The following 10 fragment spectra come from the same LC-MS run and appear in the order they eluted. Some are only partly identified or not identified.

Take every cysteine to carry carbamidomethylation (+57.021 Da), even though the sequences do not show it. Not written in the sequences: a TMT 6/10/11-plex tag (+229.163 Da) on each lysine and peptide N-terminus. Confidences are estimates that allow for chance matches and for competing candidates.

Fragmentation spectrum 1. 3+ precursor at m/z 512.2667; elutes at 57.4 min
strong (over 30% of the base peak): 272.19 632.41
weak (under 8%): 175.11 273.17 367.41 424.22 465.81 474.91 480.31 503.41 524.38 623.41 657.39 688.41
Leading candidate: AN(+0.98)HFFTVTDPR
How sure: probable, 90%
Runners-up: none in contention
Marked peaks:
b9(2+) 632.41
y2 272.19
b9-H2O(2+) 623.41
b6-H2O(2+) 465.81
y6 688.41

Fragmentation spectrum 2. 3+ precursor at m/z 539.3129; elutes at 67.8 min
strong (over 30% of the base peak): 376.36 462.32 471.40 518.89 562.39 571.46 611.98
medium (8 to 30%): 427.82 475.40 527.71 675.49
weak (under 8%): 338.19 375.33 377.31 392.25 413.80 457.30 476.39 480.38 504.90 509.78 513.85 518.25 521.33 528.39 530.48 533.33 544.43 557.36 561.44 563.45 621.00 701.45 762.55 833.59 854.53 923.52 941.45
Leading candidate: IHGMDASISVK
How sure: confident, 99%
Runners-up: none in contention
Marked peaks:
y3 562.39
b8-H2O(2+) 518.89
b10-H2O(2+) 611.98
y1 376.36
b2-H2O or b7-H2O(2+) 462.32
b9(2+) 571.46
b7(2+) 471.40
y2 475.40
b8(2+) 527.71
b6(2+) 427.82
y4 675.49
b5(2+) 392.25
b10(2+) 621.00
y3 M+1 563.45
y5 762.55
p-H2O(3+) 533.33
b7 941.45
y1 M+1 377.31
b7-H2O 923.52
y2 M+1 476.39
y6 833.59

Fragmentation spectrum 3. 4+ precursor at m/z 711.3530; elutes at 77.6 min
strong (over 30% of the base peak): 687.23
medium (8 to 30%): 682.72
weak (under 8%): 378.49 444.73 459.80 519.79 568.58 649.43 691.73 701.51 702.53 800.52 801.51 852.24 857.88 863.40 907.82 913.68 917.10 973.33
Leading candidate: TIQEVLEEQS(+79.97)EDEDREAKR
How sure: possible, 60%
Runners-up: other (possible, 40%)
Marked peaks:
p-H3PO4(4+) 687.23
b5 800.52
b5 M+1 801.51

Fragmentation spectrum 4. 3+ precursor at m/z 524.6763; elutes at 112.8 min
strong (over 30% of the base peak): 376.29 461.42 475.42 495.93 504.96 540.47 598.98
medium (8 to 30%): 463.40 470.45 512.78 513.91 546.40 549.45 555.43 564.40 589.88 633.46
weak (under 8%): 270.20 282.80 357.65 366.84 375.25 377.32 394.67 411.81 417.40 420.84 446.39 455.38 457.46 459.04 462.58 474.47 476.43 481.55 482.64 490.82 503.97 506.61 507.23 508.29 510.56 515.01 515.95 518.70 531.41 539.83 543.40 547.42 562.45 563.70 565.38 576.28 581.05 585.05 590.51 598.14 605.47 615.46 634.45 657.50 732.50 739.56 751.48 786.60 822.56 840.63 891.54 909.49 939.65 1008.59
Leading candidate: LVTPVTVSAVK
How sure: confident, 99%
Runners-up: none in contention
Marked peaks:
b9-H2O(2+) 540.47
b10(2+) 598.98
y2 475.42
y1 376.29
b8-H2O(2+) 504.96
b7-H2O(2+) 461.42
b9(2+) 549.45
b10-H2O(2+) 589.88
y3 546.40
y4 633.46
b7(2+) 470.45
b6-H2O(2+) 411.81
b6(2+) 420.84
b5 739.56
y2 M+1 476.43
b6-H2O 822.56
b6 840.63
y1 M+1 377.32
y5(2+) 366.84
y4 M+1 634.45
y3 M+1 547.42

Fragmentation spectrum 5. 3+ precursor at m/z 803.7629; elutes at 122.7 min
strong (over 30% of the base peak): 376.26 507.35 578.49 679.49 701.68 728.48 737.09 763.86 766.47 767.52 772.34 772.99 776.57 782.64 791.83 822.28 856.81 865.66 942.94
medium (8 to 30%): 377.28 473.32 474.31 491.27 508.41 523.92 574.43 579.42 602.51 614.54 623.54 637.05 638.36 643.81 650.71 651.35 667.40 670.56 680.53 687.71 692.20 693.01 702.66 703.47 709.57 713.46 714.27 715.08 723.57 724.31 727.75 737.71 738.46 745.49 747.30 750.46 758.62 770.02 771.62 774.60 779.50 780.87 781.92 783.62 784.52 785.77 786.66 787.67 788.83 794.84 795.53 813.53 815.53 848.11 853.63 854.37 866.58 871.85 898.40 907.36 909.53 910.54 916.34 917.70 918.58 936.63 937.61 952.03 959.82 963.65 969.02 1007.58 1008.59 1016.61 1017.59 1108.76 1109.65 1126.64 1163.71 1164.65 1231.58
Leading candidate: WLTQEEFHTAAVSTAMK via the M+1 peak
How sure: confident, 99%
Runners-up: none in contention
Marked peaks:
y5 766.47
b12(2+) 822.28
y6 or b13(2+) 865.66
b9(2+) 701.68
y2 507.35
y4 679.49
b11(2+) 772.34
b10(2+) 737.09
y5 M+1 767.52
y1 376.26
y3 578.49
y7 936.63
y8 1007.58
b7 1163.71
y10(2+) 623.54
b7 M+1 1164.65
y4 M+1 680.53
b6 1016.61
y8 M+1 1008.59
y9 1108.76
y7 M+1 937.61
a3 602.51
y2 M+1 508.41
y3 M+1 579.42
y1 M+1 377.28
b4 758.62
b14(2+) 916.34

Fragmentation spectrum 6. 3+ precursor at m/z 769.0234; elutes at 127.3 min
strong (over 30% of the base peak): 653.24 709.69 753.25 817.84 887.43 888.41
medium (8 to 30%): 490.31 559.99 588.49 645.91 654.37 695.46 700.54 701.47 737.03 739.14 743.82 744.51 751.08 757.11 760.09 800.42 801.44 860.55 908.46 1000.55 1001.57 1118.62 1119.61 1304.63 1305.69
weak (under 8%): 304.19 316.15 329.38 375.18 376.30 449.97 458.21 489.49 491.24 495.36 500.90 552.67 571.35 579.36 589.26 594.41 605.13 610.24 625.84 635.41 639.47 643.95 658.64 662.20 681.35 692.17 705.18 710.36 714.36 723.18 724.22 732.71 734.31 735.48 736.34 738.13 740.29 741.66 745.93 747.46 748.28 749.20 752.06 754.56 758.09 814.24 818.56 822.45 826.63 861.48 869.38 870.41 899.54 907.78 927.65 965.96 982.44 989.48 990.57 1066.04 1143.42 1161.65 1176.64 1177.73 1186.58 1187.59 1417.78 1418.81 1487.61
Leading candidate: VELECEEGELSFYDAER via the M+1 peak
How sure: confident, 99%
Runners-up: none in contention
Marked peaks:
y5 or b9(2+) 653.24
b11(2+) 753.25
b12-H2O(2+) 817.84
b10(2+) 709.69
y7 887.43
y6 800.42
y6 M+1 801.44
y4 490.31
b4 or b10-H2O(2+) 700.54
b7(2+) 559.99
b8(2+) 588.49
y8 1000.55
b7 1118.62
b5 860.55
b7 M+1 1119.61
b9 1304.63
b6 989.48
y4 M+1 491.24
y3 375.18
b3 571.35
b10 1417.78
y2 304.19
y8(2+) 500.90
y10 1186.58
b5 M+1 861.48
b10 M+1 1418.81
b1 329.38

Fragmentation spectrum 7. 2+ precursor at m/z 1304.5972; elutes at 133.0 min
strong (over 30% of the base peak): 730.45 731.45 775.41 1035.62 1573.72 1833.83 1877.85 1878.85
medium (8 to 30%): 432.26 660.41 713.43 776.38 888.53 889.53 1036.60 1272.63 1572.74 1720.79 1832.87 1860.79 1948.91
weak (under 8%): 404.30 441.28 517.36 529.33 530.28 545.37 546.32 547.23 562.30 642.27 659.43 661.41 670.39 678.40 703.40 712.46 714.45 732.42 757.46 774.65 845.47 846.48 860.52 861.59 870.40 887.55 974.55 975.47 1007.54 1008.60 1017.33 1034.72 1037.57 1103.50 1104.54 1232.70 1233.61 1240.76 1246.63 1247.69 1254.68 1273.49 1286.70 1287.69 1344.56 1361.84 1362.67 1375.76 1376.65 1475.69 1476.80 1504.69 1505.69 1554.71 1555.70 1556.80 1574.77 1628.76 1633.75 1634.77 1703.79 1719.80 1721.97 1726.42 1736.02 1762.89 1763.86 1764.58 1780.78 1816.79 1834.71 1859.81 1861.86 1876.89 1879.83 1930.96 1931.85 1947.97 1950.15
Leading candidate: DSLDDLFPNEEEEDPSN(+0.98)GLSR
How sure: probable, 85%
Runners-up: other (unlikely, 15%)
Marked peaks:
b14 M+1 1878.85
b14 1877.85
y7 731.45
y14 1573.72
y16 1833.83
b5 775.41
b7 1035.62
y17 1948.91
b4 660.41
b6 888.53
b7 M+1 1036.60
b5 M+1 776.38
y15 1720.79
b2 or y4 432.26
b6 M+1 889.53
y7-H2O 713.43
b14-NH3 1860.79
b13 M+1 1763.86
y14 M+1 1574.77
b4 M+1 661.41
a7 1007.54
b13 1762.89
b14-H2O 1859.81
b11 1504.69
b12 1633.75
b10 1375.76
b12 M+1 1634.77
b14-NH3 M+1 1861.86
b10 M+1 1376.65
y17-H2O 1930.96
b11 M+1 1505.69
y14-H2O 1555.70
b9 1246.63
y16 M+1 1834.71
y14-H2O M+1 1556.80
y8 846.48
b3 545.37
y12 1362.67
b9 M+1 1247.69
a3 517.36
y7 M+1 732.42
y15 M+1 1721.97

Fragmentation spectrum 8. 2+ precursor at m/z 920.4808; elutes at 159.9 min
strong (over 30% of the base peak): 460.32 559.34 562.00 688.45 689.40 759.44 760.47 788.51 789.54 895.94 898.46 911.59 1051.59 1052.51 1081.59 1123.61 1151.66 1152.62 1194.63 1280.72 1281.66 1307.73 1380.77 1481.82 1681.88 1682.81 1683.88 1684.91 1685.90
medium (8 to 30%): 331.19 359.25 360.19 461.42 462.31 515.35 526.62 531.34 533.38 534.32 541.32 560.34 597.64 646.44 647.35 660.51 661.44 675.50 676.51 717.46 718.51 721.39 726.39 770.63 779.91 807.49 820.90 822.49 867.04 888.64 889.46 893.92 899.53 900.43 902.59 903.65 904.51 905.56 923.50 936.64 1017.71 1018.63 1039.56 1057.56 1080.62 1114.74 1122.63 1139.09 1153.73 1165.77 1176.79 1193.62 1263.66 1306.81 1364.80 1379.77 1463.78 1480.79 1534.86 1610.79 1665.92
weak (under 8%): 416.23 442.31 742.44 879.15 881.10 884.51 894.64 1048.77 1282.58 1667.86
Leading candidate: ETVEAYEAALGVAMR via the M+1 peak
How sure: confident, 99%
Runners-up: none in contention
Marked peaks:
b4 688.45
y8 788.51
y11 1151.66
b5 759.44
b7 1051.59
b2 460.32
b3 559.34
y12 1280.72
y10 1080.62
b9 1193.62
y14-NH3 1463.78
a3 531.34
b8 1122.63
b6-H2O 904.51
y5 533.38
b2 M+1 461.42
y6 646.44
b3 M+1 560.34
y14 1480.79
y7 717.46
a1 331.19
a4 660.51
b6-H2O M+1 905.56
b10 1306.81
y6 M+1 647.35
y5-H2O 515.35
y13 1379.77
y12-NH3 1263.66
b5-NH3 742.44
b2-H2O 442.31
a6 894.64

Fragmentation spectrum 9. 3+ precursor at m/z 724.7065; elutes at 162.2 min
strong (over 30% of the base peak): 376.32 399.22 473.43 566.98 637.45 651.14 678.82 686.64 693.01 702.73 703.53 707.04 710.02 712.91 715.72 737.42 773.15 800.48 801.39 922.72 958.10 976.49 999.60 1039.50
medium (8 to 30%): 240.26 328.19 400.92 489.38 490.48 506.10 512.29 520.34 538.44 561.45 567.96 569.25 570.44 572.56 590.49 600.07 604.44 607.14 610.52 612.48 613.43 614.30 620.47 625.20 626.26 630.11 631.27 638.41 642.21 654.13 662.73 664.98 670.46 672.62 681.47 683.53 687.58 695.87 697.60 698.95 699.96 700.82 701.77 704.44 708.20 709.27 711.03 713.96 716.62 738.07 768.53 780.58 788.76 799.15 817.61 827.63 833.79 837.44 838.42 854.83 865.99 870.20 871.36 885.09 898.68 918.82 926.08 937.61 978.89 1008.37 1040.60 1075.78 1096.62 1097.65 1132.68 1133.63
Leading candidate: TIVADAM(+15.99)QGPAAYSDLFR via the M+1 peak
How sure: possible, 60%
Runners-up: other (possible, 40%)
Marked peaks:
b9(2+) 566.98
b12(2+) or y12(2+) 686.64
y6 or b6 800.48
b11(2+) 651.14
y9 1039.50
y5 637.45
y9(2+) 520.34
y7 871.36
y10 1096.62
y9 M+1 1040.60
y10 M+1 1097.65
b9 1132.68

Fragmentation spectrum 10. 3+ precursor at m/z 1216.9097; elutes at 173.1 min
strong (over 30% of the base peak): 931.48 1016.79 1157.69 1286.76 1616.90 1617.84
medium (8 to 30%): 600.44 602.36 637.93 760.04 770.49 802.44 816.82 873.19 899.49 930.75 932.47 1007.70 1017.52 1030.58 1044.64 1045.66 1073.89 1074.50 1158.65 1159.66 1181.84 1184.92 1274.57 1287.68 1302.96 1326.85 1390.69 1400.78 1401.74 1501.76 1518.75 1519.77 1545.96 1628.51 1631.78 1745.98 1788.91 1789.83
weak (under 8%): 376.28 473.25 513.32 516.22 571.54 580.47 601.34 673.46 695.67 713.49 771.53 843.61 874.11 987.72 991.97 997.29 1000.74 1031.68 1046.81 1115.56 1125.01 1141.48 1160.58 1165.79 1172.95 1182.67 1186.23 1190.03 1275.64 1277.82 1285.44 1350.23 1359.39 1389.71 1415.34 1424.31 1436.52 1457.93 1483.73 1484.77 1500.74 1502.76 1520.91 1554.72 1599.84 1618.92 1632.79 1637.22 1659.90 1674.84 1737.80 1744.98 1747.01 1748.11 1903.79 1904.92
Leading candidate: TAAEAEEILENTN(+0.98)GDDLIEDDEMEGISHK via the M+1 peak
How sure: probable, 90%
Runners-up: none in contention
Marked peaks:
y16(2+) 1016.79
b13 1616.90
b13 M+1 1617.84
b10 1286.76
b7 931.48
b9 1157.69
b8 1044.64
y3 600.44
y13(2+) 873.19
y11 1518.75
b12 or y11-NH3 1501.76
y5 770.49
b10 M+1 1287.68
y11 M+1 1519.77
y19(2+) 1181.84
y14(2+) 930.75
b11 1400.78
y8 1159.66
b9 M+1 1158.65
b8 M+1 1045.66
b7 M+1 932.47
y6 899.49
y21(2+) 1302.96
y11(2+) 760.04
b6 802.44
y16-H2O(2+) 1007.70
b15 1788.91
y9(2+) 637.93
b11 M+1 1401.74
b4 602.36
b15 M+1 1789.83
y7 1030.58
y9 1274.57
y17(2+) 1073.89
y12 1631.78
y10 1389.71
b16 1903.79
y3 M+1 601.34
y8(2+) 580.47
y22(2+) 1359.39
b13-NH3 1599.84
b5 673.46
y9 M+1 1275.64
b12-H2O 1483.73
y2 513.32
y5 M+1 771.53
y7 M+1 1031.68
y11-H2O 1500.74
y12 M+1 1632.79
b16 M+1 1904.92
y4 713.49
y22-H2O(2+) 1350.23
y1 376.28
b3 473.25
y13 1744.98
y18-H2O(2+) 1115.56
y8 M+1 1160.58

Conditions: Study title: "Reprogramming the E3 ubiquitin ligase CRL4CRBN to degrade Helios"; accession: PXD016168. The sample is from Homo sapiens. Recorded for this sample: run type: fraction series; strain: Jurkat; material: cells; health: T-cell acute lymphoblastic leukemia cell line; time: 4 hours; tmt channels: vehicle (DMSO) x3, ALV1 1 µM, ALV2 1 µM; fraction: 23. For digestion, trypsin was used. Acquired on Orbitrap Fusion Lumos with CID. The fragment scans are low resolution (about ±0.5 m/z).